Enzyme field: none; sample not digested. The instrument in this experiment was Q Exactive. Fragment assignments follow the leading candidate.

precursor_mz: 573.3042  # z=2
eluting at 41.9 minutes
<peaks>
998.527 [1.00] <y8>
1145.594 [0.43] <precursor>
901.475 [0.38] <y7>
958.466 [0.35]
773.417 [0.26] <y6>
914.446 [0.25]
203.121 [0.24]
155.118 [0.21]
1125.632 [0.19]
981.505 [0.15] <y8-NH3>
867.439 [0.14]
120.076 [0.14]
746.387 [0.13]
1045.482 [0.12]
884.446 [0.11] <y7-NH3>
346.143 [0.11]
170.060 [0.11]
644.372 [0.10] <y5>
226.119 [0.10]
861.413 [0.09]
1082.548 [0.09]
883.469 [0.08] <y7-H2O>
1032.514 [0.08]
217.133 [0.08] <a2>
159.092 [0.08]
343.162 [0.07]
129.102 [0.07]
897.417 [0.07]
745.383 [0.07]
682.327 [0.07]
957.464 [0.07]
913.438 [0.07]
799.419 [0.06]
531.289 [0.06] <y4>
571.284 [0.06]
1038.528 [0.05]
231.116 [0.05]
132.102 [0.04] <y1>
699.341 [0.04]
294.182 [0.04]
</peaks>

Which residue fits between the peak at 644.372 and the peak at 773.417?
Gap: 129.045 | Match: glutamate (E) | Residue mass: 129.043

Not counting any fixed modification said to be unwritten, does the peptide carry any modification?
No, there is none to report.

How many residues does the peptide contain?
It contains 9 residues.

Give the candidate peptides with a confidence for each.
FPQEIRQDL [99%]

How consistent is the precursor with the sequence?
+5.4 ppm, based on a calculated m/z of 573.3011.

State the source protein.
Cysteine-rich DPF motif domain-containing protein 1 (CDPF1, Q6NVV7), residues 97 to 105.

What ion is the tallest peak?
The m/z 998.527 peak is y8, meaning the last 8 residues (PQEIRQDL), charge 1+.

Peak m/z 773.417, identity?
The ion y6 gives the peak at m/z 773.417; it corresponds to the last 6 residues (EIRQDL), charge 1+.